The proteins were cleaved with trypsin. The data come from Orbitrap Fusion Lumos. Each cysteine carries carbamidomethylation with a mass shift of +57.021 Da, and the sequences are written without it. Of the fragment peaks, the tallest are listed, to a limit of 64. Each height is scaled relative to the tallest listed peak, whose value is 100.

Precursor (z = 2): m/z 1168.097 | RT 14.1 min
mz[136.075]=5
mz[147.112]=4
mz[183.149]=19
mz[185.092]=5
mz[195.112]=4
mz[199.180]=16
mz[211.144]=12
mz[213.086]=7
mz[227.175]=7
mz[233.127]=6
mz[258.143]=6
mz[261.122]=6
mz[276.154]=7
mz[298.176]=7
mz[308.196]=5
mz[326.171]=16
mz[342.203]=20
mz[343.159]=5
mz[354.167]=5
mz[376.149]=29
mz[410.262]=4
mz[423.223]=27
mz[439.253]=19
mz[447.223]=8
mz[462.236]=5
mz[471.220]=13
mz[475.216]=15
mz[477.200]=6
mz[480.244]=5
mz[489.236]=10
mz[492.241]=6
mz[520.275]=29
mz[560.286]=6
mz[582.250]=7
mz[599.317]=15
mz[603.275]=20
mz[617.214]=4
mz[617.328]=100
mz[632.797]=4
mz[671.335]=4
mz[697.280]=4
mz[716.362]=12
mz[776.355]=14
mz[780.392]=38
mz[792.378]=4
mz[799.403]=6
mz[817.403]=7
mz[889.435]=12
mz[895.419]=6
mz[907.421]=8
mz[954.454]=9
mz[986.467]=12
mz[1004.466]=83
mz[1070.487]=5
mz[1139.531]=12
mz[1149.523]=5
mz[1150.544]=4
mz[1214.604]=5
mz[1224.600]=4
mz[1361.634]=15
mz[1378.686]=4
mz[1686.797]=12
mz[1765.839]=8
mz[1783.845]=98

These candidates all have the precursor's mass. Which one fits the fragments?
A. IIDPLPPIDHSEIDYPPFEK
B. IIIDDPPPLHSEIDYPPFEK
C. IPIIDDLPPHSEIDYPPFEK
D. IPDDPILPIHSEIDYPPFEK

A

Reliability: almost certain
Peak identities: [(147.11, "y(1) +K"), (276.15, "y(2) +E"), (423.22, "y(3) +F"), (520.28, "y(4) +P"), (617.33, "y(5) +P"), (780.39, "y(6) +Y"), (895.42, "y(7) +D"), (1361.63, "y(11)"), (1686.80, "y(14) +PID"), (1783.85, "y(15) +P"), (227.18, "b(2) +II"), (342.20, "b(3) +D"), (439.25, "b(4) +P"), (258.14, "y(2)-H2O"), (599.32, "y(5)-H2O"), (1765.84, "y(15)-H2O"), (199.18, "a(2)"), (183.15, "internal-PL-CO"), (185.09, "internal-DP-CO"), (195.11, "internal-PP"), (211.14, "internal-PL"), (213.09, "internal-DP"), (233.13, "internal-YP-CO"), (261.12, "internal-YP"), (308.20, "internal-PLP"), (326.17, "internal-IDP"), (376.15, "internal-DYP"), (471.22, "internal-PPFE"), (489.24, "internal-IDYP"), (560.29, "internal-PPIDH"), (136.08, "immonium Y")]